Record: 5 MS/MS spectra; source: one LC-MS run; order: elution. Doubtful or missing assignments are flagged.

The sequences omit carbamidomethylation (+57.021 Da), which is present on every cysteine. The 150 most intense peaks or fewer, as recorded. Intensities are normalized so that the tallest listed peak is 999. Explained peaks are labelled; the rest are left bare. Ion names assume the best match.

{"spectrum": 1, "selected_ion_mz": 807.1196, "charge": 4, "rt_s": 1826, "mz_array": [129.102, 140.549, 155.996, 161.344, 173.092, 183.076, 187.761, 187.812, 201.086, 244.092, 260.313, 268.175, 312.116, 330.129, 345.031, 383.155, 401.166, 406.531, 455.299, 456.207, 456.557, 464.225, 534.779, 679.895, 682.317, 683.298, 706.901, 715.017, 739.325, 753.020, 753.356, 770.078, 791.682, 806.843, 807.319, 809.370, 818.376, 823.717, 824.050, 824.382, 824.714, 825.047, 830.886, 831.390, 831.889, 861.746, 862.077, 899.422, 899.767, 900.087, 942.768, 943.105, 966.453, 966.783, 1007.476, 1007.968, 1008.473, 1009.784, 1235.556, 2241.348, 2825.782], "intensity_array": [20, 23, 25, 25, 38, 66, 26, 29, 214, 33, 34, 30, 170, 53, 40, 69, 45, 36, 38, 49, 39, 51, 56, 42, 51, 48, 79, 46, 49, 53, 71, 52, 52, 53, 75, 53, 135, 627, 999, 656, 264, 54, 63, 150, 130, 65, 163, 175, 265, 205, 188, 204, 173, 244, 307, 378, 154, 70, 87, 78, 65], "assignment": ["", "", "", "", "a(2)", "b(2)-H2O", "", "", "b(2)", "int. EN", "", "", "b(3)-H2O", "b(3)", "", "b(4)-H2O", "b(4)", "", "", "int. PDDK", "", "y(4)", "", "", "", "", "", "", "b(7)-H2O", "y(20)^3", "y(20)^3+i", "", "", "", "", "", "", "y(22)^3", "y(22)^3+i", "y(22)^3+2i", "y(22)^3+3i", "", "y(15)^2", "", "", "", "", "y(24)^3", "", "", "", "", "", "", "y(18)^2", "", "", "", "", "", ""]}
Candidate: EAEAENLPDDKPQQPTRPQEQSTGDTMGR
Confidence in the match: 0.90
Competing matches: n/a
Modified residues: none | Error: -4.6 ppm

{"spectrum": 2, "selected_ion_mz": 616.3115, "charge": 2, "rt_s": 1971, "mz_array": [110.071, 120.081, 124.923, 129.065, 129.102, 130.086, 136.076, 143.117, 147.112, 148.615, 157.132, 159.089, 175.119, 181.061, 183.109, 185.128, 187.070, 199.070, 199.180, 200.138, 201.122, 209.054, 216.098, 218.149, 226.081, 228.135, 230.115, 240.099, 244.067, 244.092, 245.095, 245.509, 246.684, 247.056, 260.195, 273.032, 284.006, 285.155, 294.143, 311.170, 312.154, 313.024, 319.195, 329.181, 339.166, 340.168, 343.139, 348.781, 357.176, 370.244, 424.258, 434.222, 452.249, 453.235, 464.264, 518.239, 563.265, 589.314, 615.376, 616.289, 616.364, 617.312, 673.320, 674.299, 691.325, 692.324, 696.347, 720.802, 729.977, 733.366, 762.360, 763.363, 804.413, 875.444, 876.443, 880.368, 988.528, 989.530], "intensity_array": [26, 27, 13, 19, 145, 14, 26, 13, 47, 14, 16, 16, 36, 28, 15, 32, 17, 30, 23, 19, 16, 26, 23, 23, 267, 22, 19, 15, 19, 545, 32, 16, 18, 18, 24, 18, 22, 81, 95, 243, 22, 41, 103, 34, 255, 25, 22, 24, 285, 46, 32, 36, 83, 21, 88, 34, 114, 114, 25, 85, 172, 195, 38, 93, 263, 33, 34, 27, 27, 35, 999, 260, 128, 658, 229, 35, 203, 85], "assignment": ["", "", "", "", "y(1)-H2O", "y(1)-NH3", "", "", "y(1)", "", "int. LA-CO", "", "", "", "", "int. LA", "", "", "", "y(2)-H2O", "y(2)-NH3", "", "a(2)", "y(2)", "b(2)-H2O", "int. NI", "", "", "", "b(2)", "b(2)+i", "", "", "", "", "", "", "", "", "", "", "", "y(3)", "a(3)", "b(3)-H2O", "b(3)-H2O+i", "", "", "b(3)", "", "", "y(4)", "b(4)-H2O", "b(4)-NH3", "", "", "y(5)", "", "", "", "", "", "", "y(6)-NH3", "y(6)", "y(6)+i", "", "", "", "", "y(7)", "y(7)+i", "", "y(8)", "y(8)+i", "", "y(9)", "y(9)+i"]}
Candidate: Q(+0.98)NILAQEDTAK
Confidence in the match: 0.70
Competing matches: QN(+0.98)ILAQEDTAK 0.30
These differ only in where the modification sits.

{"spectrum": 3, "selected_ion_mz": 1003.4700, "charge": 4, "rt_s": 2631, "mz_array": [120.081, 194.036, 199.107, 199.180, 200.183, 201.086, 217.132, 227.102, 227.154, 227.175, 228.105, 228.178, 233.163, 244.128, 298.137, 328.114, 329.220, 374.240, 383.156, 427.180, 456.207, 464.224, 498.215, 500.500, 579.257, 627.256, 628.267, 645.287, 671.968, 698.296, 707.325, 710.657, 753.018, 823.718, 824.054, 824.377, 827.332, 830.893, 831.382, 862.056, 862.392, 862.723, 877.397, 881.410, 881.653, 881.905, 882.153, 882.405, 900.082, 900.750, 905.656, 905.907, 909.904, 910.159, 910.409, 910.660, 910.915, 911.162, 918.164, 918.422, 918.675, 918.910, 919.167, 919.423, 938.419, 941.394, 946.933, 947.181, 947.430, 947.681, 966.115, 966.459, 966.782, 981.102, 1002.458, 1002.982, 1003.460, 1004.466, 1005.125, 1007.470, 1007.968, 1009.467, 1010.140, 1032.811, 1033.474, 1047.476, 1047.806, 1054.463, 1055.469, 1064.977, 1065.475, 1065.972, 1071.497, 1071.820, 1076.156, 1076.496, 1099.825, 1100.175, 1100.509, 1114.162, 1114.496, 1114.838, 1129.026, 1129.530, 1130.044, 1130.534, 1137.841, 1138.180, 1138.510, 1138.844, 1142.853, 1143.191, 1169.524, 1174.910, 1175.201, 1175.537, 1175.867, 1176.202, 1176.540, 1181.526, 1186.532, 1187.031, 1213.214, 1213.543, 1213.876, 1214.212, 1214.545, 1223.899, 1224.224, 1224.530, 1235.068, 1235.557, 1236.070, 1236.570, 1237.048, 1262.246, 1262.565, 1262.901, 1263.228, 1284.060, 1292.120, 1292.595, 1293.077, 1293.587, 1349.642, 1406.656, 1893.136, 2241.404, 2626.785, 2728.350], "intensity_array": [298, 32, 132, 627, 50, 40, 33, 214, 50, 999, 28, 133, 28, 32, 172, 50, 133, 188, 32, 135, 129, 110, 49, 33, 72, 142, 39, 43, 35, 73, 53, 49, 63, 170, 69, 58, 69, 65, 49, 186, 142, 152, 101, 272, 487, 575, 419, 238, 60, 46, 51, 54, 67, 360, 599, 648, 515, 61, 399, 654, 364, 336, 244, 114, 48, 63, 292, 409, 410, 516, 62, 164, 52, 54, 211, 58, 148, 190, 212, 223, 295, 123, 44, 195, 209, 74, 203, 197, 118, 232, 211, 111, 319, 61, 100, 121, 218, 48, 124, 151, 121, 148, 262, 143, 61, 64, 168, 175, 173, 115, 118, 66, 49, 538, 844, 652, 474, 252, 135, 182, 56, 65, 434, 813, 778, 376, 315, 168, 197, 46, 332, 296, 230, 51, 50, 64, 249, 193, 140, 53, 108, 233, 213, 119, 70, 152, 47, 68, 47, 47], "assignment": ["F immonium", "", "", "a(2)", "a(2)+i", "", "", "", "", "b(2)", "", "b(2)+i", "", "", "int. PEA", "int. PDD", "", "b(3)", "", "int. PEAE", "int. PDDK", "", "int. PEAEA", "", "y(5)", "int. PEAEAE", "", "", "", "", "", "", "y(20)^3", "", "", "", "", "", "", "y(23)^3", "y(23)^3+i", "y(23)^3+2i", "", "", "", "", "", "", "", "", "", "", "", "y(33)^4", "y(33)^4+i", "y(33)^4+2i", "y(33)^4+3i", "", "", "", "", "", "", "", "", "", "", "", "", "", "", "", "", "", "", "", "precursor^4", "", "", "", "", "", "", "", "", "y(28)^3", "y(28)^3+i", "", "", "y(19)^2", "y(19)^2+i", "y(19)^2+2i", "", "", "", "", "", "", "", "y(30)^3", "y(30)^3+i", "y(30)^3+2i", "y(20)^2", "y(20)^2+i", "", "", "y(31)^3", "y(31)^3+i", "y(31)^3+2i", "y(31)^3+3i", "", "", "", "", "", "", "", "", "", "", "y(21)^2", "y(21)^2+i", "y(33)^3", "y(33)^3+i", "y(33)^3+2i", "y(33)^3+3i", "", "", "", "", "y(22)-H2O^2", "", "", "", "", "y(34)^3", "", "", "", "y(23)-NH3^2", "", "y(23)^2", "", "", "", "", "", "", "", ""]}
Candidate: LLFPEAEAEAENLPDDKPQQPTRPQEQSTGDTMGRD
Confidence in the match: 0.90
Competing matches: n/a
Modified residues: none | Error: -2.3 ppm

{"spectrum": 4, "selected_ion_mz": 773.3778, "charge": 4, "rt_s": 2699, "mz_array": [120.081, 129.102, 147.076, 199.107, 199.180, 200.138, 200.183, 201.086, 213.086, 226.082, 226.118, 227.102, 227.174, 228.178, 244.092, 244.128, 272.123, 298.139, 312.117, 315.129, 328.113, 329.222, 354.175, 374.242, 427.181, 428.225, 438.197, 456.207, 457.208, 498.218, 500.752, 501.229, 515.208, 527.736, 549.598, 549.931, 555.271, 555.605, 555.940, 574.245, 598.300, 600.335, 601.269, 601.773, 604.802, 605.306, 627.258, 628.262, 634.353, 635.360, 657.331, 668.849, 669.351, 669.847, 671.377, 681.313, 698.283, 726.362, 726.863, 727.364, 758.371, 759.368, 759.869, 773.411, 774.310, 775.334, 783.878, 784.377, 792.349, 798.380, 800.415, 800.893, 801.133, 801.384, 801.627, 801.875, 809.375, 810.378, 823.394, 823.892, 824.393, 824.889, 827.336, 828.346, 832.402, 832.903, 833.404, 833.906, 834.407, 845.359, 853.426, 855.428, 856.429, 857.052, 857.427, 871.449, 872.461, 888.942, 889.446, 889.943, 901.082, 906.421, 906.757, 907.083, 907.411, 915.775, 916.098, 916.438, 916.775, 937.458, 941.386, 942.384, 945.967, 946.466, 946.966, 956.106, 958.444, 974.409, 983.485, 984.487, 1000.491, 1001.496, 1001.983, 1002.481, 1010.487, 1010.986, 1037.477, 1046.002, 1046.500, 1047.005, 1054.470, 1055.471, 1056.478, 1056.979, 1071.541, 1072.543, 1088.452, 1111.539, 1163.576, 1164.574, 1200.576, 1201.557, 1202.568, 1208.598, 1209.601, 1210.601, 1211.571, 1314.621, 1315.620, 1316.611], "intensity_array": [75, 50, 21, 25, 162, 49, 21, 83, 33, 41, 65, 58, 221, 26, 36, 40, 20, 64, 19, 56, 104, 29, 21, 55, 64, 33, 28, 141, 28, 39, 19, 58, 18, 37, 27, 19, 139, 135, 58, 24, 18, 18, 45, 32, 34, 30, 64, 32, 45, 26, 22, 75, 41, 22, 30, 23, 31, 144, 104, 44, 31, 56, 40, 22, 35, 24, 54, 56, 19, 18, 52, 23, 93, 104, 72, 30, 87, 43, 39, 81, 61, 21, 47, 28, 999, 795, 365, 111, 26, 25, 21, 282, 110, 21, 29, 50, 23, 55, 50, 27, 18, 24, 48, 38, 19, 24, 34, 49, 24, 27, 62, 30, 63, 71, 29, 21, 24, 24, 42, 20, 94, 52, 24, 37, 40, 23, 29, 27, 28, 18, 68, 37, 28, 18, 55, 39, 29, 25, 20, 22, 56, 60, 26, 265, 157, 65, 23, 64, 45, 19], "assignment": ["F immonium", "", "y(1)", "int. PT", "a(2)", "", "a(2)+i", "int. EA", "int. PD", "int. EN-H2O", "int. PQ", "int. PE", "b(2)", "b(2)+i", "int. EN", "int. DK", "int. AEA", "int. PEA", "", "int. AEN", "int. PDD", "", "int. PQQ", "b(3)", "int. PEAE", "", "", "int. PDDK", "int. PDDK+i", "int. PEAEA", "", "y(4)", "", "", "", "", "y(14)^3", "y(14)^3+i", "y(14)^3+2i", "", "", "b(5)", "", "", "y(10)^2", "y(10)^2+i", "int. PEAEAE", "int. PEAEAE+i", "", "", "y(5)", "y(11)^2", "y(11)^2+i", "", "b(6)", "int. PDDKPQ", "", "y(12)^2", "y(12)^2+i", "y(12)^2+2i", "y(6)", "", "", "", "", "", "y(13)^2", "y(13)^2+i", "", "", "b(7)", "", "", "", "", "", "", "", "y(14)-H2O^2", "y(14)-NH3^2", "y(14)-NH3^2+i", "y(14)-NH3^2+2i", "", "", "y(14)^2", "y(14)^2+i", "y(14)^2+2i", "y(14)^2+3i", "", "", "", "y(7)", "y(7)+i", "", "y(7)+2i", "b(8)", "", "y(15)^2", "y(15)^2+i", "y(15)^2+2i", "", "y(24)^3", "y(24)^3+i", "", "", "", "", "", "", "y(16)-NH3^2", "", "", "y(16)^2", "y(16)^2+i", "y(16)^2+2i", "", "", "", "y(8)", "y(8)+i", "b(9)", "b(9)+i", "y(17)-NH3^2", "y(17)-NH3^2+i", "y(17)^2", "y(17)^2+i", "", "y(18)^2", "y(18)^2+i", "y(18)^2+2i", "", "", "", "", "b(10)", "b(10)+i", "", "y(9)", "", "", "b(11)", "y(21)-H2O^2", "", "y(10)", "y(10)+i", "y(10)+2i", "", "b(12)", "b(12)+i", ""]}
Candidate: LLFPEAEAEAENLPDDKPQQPTRPQEQ
Confidence in the match: 0.99
Competing matches: n/a
Modified residues: none | Error: -3.9 ppm

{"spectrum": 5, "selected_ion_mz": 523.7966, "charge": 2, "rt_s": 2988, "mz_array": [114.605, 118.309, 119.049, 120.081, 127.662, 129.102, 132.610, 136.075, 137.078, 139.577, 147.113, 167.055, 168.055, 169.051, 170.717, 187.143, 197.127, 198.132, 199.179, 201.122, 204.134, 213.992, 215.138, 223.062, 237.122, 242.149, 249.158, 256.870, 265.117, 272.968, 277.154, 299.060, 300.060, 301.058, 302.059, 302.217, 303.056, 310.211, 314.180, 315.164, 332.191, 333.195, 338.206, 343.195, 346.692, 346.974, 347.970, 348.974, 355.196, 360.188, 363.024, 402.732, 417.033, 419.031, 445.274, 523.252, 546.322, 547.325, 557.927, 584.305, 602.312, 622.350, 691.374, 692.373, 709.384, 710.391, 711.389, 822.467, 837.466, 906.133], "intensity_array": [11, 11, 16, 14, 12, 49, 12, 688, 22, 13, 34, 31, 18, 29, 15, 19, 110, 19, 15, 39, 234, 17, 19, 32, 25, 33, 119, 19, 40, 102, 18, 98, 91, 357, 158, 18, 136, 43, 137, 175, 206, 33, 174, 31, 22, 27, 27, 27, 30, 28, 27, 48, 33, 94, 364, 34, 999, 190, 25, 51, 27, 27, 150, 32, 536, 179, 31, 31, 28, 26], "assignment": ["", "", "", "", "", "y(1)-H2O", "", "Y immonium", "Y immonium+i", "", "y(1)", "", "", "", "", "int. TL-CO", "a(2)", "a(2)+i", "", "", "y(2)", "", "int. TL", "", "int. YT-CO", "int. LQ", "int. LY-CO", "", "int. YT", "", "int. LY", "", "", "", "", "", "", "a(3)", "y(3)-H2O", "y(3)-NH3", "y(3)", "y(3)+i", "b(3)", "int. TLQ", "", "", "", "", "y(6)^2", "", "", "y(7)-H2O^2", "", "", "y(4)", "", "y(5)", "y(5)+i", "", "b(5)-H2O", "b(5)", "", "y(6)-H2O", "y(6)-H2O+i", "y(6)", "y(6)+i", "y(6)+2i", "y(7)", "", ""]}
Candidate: (-17.03)-QLLYTLQGK
Confidence in the match: 0.99
Competing matches: n/a
Modified residues: cyclisation to pyroglutamate on the N-terminus | Error: -2.1 ppm

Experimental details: Material from Homo sapiens was analysed. Fragmentation | HCD.